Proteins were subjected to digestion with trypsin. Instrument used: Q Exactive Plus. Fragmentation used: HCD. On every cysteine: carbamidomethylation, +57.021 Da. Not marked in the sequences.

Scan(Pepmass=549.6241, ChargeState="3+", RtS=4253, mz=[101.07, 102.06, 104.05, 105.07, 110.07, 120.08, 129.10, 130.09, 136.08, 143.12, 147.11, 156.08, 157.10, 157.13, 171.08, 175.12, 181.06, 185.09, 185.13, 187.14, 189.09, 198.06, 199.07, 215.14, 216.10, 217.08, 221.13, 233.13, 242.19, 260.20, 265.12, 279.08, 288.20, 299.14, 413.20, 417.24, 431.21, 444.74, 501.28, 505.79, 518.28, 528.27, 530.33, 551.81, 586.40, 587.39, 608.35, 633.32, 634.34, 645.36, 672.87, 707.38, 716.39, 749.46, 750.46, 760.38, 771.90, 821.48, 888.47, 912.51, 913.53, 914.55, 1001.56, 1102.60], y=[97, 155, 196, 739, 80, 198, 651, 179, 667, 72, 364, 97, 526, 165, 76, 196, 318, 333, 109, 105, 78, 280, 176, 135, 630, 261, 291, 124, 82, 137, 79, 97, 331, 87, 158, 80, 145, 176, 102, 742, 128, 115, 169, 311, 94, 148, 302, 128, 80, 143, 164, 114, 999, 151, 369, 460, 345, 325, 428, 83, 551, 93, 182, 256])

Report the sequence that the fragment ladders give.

Precursor: m/z 549.6241; charge: 3+; neutral mass: 1645.850 Da.

y series, read from the C-terminus, starting from water plus a proton (19.018):
y1 175.12: +156.10 = R
y2 288.20: +113.08 = L/I
y3 417.24: +129.04 = E
y4 530.33: +113.09 = L/I
y5 645.36: +115.03 = D
y6 760.38: +115.02 = D
y7 888.47: +128.09 = K
y8 1001.56: +113.09 = L/I
y9 1102.60: +101.04 = T
Last y ion to whole peptide (MH+): 544.26 = a gap that this step does not resolve

Sequence with mass gaps: {544.26}TLKDDLELR. Any L could be I.

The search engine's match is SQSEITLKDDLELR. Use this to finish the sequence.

- SQSEI: calculated 544.249, observed 544.26
Whole peptide: calculated 1645.852 Da, measured 1645.850.

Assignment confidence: 99%
Fragment matches: 716.39 (y12^2+), 216.10 (b2), 760.38 (y6), 888.47 (y7), 771.90 (y13-17^2+), 288.20 (y2), 551.81 (y9^2+), 608.35 (y10^2+), 1102.60 (y9), 175.12 (y1), 1001.56 (y8), 199.07 (b2-17), 444.74 (y7^2+), 530.33 (y4), 672.87 (y11^2+), 102.06 (immonium E), 431.21 (int. SEIT), 645.36 (y5), 707.38 (y12-18^2+), 501.28 (y8^2+), 101.07 (immonium Q), 417.24 (y3)